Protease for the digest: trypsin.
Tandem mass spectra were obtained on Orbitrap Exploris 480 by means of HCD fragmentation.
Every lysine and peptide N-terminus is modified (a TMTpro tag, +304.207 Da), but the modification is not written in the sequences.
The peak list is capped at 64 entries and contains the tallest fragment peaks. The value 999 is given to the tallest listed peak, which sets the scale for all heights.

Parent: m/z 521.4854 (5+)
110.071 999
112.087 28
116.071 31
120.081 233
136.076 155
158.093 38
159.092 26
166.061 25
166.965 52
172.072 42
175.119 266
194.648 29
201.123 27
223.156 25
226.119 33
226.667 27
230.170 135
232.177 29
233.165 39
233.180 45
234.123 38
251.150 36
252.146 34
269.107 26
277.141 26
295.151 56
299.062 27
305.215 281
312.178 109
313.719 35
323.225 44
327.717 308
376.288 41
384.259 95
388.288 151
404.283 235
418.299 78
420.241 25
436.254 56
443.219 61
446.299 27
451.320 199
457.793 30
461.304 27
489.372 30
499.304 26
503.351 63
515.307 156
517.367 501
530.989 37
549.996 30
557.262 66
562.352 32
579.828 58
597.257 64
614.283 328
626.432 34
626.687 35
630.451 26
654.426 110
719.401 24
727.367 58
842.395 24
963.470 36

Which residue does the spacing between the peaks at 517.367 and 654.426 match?
The residue matching the gap of 137.059 is histidine (H), residue mass 137.059.

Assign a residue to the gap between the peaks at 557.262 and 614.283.
The interval measures 57.021 and matches glycine (G), residue mass 57.021.

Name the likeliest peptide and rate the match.
VIHLFDEKGNDLGNMHR, probability 0.99

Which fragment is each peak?
H immonium	110.071
R-17 immonium	112.087
F immonium	120.081
y1-17	158.093
internal GN	172.072
y1	175.119
internal IH-28	223.156
internal IH	251.150
internal MH	269.107
y2-17	295.151
intact tag	305.215
y2	312.178
b3^2	327.717
a1	376.288
b4^2	384.259
b1	404.283
y3	443.219
b5^2	457.793
a2	489.372
b6^2	515.307
b2	517.367
b8^3	530.989
b9^3	549.996
y4	557.262
internal EK	562.352
b7^2	579.828
y5-17	597.257
y5	614.283
a3	626.432
b3	654.426
internal KGND	719.401
y6	727.367
y7	842.395

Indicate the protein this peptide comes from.
Translation initiation factor IF-3, mitochondrial (MTIF3, Q9H2K0), residues 86 to 102.

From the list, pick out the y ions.
y1, y2, y3, y4, y5, y6 and y7.

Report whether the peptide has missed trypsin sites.
1 found, after K8.